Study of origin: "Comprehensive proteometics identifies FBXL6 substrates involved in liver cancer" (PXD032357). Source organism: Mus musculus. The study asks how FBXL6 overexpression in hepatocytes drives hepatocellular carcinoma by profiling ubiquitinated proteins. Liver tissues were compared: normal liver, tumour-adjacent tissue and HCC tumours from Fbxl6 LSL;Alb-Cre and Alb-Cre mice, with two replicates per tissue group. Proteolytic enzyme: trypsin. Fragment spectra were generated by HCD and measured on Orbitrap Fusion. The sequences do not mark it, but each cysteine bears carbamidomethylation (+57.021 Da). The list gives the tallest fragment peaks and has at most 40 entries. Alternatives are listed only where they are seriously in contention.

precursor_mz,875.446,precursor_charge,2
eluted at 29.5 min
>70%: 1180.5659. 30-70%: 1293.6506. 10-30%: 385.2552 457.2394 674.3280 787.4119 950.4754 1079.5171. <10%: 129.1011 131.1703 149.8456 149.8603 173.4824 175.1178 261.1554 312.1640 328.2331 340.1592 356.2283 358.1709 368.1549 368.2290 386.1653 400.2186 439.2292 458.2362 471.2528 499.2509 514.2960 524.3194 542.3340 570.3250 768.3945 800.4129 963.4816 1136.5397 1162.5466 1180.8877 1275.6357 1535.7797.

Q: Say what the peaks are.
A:
1180.5659: y9
1293.6506: y10
950.4754: y7
1079.5171: y8
787.4119: y6
457.2394: b3
674.3280: y5
385.2552: y3
570.3250: b4
358.1709: int(DK(gg))
471.2528: int(DK(gg)I)
356.2283: int(K(gg)I)
514.2960: y4
328.2331: int(K(gg)I-CO)
175.1178: y1
368.2290: y3-NH3
1275.6357: y10-H2O
439.2292: b3-H2O
1162.5466: y9-H2O
800.4129: b6
1535.7797: y11
768.3945: y11 2+
963.4816: b7

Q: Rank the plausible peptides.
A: VDK(gg)ITEYLCEPLR
ID confidence: very strong
Alternatives: none close

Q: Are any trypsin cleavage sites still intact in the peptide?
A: No missed sites.

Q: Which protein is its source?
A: AP-1 complex subunit beta-1 (Ap1b1, O35643), residues 115 to 127; number of other genes with the same peptide: 1.

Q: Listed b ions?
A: b3, b4, b6 and b7.